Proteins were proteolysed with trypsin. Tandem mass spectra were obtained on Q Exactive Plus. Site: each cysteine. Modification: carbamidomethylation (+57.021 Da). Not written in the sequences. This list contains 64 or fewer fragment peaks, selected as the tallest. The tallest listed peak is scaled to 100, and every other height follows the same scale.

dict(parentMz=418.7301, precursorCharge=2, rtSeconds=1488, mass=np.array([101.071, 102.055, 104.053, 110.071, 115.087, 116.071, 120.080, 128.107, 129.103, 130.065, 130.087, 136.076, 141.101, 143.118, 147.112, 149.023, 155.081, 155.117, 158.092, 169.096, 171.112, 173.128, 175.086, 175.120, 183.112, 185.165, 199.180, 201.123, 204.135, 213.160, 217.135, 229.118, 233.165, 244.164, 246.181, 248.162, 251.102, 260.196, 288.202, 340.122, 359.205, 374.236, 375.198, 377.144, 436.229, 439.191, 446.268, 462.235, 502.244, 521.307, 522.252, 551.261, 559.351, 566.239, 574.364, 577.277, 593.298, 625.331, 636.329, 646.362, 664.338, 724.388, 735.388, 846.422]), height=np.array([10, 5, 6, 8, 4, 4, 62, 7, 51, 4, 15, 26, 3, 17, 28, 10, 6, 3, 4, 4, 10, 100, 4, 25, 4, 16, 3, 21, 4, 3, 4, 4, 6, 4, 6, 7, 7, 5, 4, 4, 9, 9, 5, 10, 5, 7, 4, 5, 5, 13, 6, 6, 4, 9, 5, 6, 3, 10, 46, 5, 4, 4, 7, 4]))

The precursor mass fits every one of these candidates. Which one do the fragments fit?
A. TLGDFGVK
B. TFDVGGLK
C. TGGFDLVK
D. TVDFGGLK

D = TVDFGGLK. b and y ions matched: 2 for A, 3 for B, 2 for C and 6 for D.

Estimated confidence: 0.90
Also possible: LSDGGFLK (confidence 0.10)
Interpreted peaks for the leading candidate: y1 at 147.112, y2 at 260.196, y4 at 374.236, y5 at 521.307, y6 at 636.329, b2 at 201.123, y1-H2O at 129.103, y1-NH3 at 130.087, b2-H2O at 183.112, a2 at 173.128, int. GL-CO at 143.118, int. GL at 171.112, int. FGGL at 375.198, int. DFGG at 377.144, immonium F at 120.080